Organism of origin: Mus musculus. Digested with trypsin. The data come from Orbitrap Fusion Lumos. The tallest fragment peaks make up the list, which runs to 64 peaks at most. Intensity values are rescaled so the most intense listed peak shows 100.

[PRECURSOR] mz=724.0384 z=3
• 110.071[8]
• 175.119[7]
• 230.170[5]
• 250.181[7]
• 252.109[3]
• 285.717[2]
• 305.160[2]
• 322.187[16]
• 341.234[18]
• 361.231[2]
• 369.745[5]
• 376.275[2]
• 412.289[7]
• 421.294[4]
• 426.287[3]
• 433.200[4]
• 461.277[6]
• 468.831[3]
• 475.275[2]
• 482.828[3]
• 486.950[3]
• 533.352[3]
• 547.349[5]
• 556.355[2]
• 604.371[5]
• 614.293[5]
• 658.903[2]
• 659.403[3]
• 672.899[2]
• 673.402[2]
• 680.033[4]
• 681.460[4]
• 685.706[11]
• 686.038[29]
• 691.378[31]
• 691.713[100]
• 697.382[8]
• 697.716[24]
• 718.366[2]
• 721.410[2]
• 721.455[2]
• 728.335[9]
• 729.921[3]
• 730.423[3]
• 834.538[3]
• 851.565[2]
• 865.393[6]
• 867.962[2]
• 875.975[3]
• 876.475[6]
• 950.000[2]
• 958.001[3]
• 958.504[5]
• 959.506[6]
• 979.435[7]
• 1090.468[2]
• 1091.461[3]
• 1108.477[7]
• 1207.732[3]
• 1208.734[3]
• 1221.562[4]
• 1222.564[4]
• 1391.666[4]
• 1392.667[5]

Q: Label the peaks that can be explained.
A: y1 at 175.119 | y2 at 322.187 | y4 at 614.293 | y5 at 728.335 | y6 at 865.393 | y6(2+) at 433.200 | y7 at 979.435 | y8 at 1108.477 | y9 at 1221.562 | y11 at 1391.666 | b2(2+) at 250.181 | b6(2+) at 475.275 | y2-17 at 305.160 | y8-18 at 1090.468 | y8-17 at 1091.461 | b4-98 at 681.460 | b4-98(2+) at 341.234 | b5-98(2+) at 369.745 | b6-98 at 851.565 | b6-98(2+) at 426.287 | b7-98(2+) at 482.828 | b8-98(2+) at 547.349 | b9-98 at 1207.732 | b9-98(2+) at 604.371 | b10-98(2+) at 672.899 | b11-98(2+) at 729.921 | b13-98(2+) at 875.975 | precursor-98(3+) at 691.378 | precursor-17(3+) at 718.366 | imm H at 110.071 | tag ion at 230.170 | b10-98(2+) isotope at 673.402 | b11-98(2+) isotope at 730.423 | b9-98 isotope at 1208.734 | y9 isotope at 1222.564 | y11 isotope at 1392.667

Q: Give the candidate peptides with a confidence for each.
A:
1) (tmt)-LRVT(ph)GLLENHNYEFR | 0.99

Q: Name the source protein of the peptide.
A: Titin (Ttn, A2ASS6), residues 24585 to 24599.

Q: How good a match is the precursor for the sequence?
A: The calculated value is m/z 724.0384, and the resulting error is -0.1 ppm.